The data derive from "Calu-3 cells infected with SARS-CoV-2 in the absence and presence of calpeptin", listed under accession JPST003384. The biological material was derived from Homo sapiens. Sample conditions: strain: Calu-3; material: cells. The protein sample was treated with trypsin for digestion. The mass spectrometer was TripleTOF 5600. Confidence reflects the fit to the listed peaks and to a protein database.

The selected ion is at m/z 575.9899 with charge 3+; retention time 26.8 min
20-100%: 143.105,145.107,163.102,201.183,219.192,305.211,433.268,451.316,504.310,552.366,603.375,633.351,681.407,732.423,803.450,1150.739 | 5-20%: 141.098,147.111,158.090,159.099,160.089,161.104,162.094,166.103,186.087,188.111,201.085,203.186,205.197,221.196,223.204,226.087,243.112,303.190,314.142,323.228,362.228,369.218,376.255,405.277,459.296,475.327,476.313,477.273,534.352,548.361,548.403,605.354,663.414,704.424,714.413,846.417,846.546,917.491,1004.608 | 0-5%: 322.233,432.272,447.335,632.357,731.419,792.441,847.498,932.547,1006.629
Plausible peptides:
  [iTRAQ8plex]-QAEVANQETK[iTRAQ8plex], probability 0.99
Modifications: an iTRAQ 8-plex tag on the N-terminus and an iTRAQ 8-plex tag on K10 | Mass error: -2.3 ppm | Matched intensity: 45% | Bonds covered: 9 of 9 | Organism: Homo sapiens | Precursor neutral mass: 1724.948 Da | Order not shown by the fragments: none
Fragment ions: 633.351 b_3; 552.366 y_2; 433.268 b_1; 504.310 b_2; 732.423 b_4; 451.316 y_1; 681.407 y_3; 305.211 whole tag; 803.450 b_5; 186.087 int. AN; 605.354 a_3; 201.085 int. AE; 917.491 b_6; 476.313 a_2; 704.424 a_4; 405.277 a_1; 534.352 y_2-H2O; 714.413 b_4-H2O; 792.441 y_4-NH3